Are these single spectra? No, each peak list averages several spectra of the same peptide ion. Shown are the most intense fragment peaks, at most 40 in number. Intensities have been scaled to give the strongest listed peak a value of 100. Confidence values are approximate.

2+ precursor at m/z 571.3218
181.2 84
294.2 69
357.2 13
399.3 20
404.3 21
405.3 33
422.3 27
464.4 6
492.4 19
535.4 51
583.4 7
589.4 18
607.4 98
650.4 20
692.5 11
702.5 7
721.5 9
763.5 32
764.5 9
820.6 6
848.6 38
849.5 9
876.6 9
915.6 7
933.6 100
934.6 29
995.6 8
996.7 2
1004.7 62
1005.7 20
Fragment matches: 294.2: y2; 422.3: y3; 535.4: y4; 650.4: y5; 763.5: y6; 876.6: y7; 933.6: y8; 1004.7: y9; 492.4: b5; 607.4: b6; 848.6: b8; 995.6: b9; 404.3: y3-H2O; 405.3: y3-NH3; 915.6: y8-H2O; 589.4: b6-H2O; 702.5: b7-H2O; 181.2: a2; 464.4: a5; 692.5: a7; 820.6: a8; 764.5: y6 13C; 849.5: b8 13C; 934.6: y8 13C; 996.7: b9 13C; 1005.7: y9 13C
ID: HAGIIDIQFK
ID confidence: 99%
Share of listed intensity explained: 94%
Order not shown by the fragments: none

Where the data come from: Material from Zea mays was analysed. How were the ions fragmented? By HCD. MS2 resolution: low (0.5 m/z tolerance).